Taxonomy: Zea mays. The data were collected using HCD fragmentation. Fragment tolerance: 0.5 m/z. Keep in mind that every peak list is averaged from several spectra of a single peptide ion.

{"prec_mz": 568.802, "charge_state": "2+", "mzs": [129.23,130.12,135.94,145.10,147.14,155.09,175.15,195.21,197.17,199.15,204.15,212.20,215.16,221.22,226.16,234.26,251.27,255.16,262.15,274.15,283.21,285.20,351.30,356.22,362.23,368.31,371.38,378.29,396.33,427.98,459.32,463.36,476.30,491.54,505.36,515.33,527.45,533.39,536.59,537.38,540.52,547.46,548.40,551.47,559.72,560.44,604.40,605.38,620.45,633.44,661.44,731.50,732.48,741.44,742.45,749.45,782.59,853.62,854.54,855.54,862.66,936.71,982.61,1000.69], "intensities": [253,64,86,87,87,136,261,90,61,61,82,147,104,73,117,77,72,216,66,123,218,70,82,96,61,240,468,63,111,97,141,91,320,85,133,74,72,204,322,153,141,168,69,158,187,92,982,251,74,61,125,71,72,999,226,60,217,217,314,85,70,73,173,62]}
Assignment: GPGALHGAPGFR (almost certain)
Modified residues: none | Share of listed intensity explained: 66%
Ions assigned: 155.09 -> b2, 175.15 -> y1, 212.20 -> b3, 255.16 -> a4, 283.21 -> b4, 362.23 -> y3-NH3, 368.31 -> a5, 371.38 -> y7++, 378.29 -> b5-H2O, 396.33 -> b5, 427.98 -> y8++, 459.32 -> y4-NH3, 463.36 -> y9++, 476.30 -> y4, 505.36 -> a6, 515.33 -> b6-H2O, 533.39 -> b6, 540.52 -> y11++, 547.46 -> y5, 548.40 -> y5 isotope, 559.72 -> parent-H2O++, 604.40 -> y6, 605.38 -> y6 isotope, 633.44 -> a8, 661.44 -> b8, 741.44 -> y7, 742.45 -> y7 isotope, 854.54 -> y8, 855.54 -> y8 isotope, 982.61 -> y10